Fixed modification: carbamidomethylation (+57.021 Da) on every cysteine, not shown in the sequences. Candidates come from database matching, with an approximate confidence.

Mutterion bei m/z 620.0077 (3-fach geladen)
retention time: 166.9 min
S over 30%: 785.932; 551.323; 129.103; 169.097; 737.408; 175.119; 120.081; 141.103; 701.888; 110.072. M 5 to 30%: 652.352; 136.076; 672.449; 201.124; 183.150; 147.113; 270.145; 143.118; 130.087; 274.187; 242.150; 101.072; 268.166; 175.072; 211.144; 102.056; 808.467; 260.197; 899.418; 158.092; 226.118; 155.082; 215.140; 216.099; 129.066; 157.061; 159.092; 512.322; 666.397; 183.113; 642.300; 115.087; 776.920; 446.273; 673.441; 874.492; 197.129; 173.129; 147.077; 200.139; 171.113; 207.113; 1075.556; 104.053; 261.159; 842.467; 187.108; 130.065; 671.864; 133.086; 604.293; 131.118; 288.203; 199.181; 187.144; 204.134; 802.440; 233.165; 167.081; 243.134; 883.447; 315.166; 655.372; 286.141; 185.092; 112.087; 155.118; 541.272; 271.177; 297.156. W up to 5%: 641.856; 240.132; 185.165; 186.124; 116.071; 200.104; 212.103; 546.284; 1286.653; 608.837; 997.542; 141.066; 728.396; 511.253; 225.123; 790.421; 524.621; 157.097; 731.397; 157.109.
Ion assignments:
112.087,imm. R-NH3
147.077,a2
157.061,b2-H2O
157.109,y1-H2O
158.092,y1-NH3
175.072,b2
175.119,y1
268.166,int PAV
270.145,b3-H2O
271.177,y2-NH3
288.203,y2
446.273,y4
551.323,y10(2+)
608.837,y11(2+)
652.352,y12(2+)
701.888,y13(2+)
728.396,y14-H2O(2+)
737.408,y14(2+)
776.920,y15-H2O(2+)
785.932,y15(2+)
842.467,y16(2+)
Proposed peptides:
1. SSLPAVSDARSDLLSAIR: 99%
Calculated mass: 1856.9956 Da
Precursor mass error: +3.1 ppm
Bonds covered: 10 of 17
Source protein: Actin-binding protein WASF2 (WASF2, Q9Y6W5)
Residues: 428-445

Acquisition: The sample was obtained from Homo sapiens. Conditions of this sample: material: peripheral blood mononuclear cells; treatment: untreated control; extract: cytoplasmic proteins; method: LC-MS/MS, Q Exactive. Peptides were produced with trypsin as the protease. Fragmentation: HCD.